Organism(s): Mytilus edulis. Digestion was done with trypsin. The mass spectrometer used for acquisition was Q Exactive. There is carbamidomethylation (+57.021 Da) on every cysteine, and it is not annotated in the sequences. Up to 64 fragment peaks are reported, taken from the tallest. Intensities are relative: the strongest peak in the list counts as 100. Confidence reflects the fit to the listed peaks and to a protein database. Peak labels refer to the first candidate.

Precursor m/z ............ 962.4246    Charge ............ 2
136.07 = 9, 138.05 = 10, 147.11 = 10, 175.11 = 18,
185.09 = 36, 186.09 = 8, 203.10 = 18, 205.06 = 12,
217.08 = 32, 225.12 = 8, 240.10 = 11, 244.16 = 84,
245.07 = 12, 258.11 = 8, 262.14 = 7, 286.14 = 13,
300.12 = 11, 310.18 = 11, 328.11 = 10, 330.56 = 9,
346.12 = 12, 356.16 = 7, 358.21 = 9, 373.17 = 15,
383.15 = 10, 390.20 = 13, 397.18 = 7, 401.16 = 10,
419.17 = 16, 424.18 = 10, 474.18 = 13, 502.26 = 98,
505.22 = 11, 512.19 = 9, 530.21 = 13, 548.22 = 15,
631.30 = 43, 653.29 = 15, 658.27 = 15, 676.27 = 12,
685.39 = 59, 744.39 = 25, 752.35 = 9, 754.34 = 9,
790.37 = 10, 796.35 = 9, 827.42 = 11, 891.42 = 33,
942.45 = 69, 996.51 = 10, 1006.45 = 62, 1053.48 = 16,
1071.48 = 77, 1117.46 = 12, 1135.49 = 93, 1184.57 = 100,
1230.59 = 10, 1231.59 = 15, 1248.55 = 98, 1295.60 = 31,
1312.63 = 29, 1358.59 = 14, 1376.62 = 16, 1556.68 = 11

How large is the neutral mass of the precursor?
1922.835 Da, i.e. (m/z − 1.00728) × 2.

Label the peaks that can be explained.
m/z 147.11: y1
m/z 175.11: a2
m/z 185.09: b2-H2O
m/z 203.10: b2
m/z 217.08: internal TD
m/z 240.10: internal EQ-H2O
m/z 244.16: y2
m/z 245.07: internal DE
m/z 258.11: internal EQ
m/z 286.14: b3-H2O
m/z 328.11: internal TDE-H2O
m/z 346.12: internal TDE
m/z 358.21: y3
m/z 401.16: b4-H2O
m/z 419.17: b4
m/z 474.18: internal TDEQ
m/z 502.26: y5
m/z 530.21: b5-H2O
m/z 548.22: b5
m/z 631.30: y6
m/z 658.27: b6-H2O
m/z 676.27: b6
m/z 744.39: y7
m/z 827.42: y8-CH4SO
m/z 891.42: y8
m/z 942.45: y9-CH4SO
m/z 1006.45: y9
m/z 1117.46: y10-H2O
m/z 1135.49: y10
m/z 1184.57: y11-CH4SO
m/z 1248.55: y11
m/z 1312.63: y12-CH4SO
m/z 1358.59: b12-CH4SO
m/z 1376.62: y12

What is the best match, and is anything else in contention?
TTTDEQLEDM(+15.99)LESGNPK 0.99

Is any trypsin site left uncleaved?
No site was missed.